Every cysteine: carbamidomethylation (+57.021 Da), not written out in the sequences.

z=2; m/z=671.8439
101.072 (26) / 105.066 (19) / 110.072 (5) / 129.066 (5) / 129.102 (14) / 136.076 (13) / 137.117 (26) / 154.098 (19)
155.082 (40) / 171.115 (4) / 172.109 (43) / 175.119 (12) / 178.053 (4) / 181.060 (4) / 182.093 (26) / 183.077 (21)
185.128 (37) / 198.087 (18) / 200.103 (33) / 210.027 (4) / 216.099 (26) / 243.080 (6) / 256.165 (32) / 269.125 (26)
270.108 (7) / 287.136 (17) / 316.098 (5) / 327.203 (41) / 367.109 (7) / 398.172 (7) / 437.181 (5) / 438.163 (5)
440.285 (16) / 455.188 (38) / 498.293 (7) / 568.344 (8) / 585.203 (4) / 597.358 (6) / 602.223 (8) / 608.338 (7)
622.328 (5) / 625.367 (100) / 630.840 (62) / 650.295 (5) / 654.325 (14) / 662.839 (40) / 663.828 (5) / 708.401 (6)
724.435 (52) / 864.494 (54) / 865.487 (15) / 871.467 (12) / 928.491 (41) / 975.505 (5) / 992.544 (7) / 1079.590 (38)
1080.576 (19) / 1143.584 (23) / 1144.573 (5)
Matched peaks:
y1 +R[+10.0083] 185.128
y2 +A 256.165
y3 +A 327.203
y4 +L 440.285
y5 +Q 568.344
y6 +G 625.367
y7 +V 724.435
y8 +M[+15.9949] 871.467
y9 +G 928.491
y11 +SQ 1143.584
b2 +QA 200.103
b3 +S 287.136
y6-NH3 608.338
y9-CH4SO 864.494
y11-CH4SO 1079.590
b2-H2O 182.093
b2-NH3 183.077
b3-H2O 269.125
b3-NH3 270.108
b4-NH3 398.172
b5-NH3 455.188
b6-NH3 602.223
b7-CH4SO 654.325
a1 101.072
a2 172.109
prec-H2O++ 662.839
int(SQ-H2O) 198.087
int(SQ) 216.099
Best candidate: QASQGM[+15.9949]VGQLAAR[+10.0083]
Certainty: 99%
Molecular formula: C47[13C]6H93N15[15N]4O19S | Calculated monoisotopic mass: 1341.6699 Da | Bond coverage: 11 of 12 | Protein match: RuvB-like 2 (RUVBL2, Q9Y230) | Position in protein: 41-53 | Observed mass: 1341.673 Da | Stretches of unproven order: Q1-A2

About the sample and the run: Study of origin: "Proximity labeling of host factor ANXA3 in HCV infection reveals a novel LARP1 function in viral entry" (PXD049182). Conditions of this sample: organism: Homo sapiens; hepatitis C virus; strain: Huh7.5; material: cell lysate streptavidin pull-down; extract: biotinylated proteins, streptavidin enrichment, in-gel trypsin digest. Proteolysis: trypsin. Note that the data were acquired on Q Exactive with HCD fragmentation.